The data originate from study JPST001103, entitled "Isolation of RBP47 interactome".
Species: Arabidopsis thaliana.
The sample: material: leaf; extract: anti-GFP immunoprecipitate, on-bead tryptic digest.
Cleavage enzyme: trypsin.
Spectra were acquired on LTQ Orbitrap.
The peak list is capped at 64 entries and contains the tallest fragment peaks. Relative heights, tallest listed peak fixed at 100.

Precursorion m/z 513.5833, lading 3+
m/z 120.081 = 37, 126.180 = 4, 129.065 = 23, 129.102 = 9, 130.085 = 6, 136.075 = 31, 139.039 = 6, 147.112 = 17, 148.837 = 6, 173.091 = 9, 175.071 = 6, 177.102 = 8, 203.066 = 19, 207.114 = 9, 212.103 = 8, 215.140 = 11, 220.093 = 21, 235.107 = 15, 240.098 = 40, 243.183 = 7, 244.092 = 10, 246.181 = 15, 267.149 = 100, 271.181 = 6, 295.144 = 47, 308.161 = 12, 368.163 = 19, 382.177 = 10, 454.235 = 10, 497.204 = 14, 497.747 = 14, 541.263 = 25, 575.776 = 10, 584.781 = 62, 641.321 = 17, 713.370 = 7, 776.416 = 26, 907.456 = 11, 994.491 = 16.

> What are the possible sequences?
EQISSSMGTKDEVK
Reliability: secure

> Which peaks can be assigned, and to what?
129.102 is y1-H2O | 130.085 is y1-NH3 | 147.112 is y1 | 240.098 is b2-H2O | 246.181 is y2 | 454.235 is y8²⁺ | 497.747 is y9²⁺ | 541.263 is y10²⁺ | 575.776 is y11-H2O²⁺ | 584.781 is y11²⁺ | 641.321 is y12²⁺ | 776.416 is y7 | 907.456 is y8 | 994.491 is y9

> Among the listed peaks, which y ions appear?
y1, y2, y7, y8, y9, y10, y11 and y12.